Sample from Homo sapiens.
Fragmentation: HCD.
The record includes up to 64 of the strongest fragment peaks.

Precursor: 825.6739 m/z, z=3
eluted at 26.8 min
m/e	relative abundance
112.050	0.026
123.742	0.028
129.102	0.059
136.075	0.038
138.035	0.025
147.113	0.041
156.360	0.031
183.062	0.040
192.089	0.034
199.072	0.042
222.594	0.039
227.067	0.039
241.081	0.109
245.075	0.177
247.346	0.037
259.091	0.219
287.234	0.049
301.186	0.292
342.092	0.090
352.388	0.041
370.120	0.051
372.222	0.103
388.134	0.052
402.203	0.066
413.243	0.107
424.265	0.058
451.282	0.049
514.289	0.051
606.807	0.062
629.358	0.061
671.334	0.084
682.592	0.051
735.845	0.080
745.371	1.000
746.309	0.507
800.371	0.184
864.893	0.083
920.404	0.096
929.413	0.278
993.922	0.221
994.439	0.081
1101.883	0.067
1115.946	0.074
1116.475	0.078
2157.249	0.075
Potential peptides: {"EDDEEEEEEEEEEPVKEAPGK": "firm, 99%"}
Elemental formula: C100H151N23O50
Share of listed intensity explained: 43%
Neutral mass: 2474.000 Da
Marked peaks:
129.102: y1-H2O
147.113: y1
227.067: b2-H2O
245.075: b2
301.186: y3
342.092: b3-H2O
370.120: EEE-H2O internal
372.222: y4
388.134: EEE internal
413.243: y8++
606.807: y11++
629.358: y6
671.334: y12++
735.845: y13++
800.371: y14++
864.893: y15++
920.404: y16-H2O++
929.413: y16++
993.922: y17++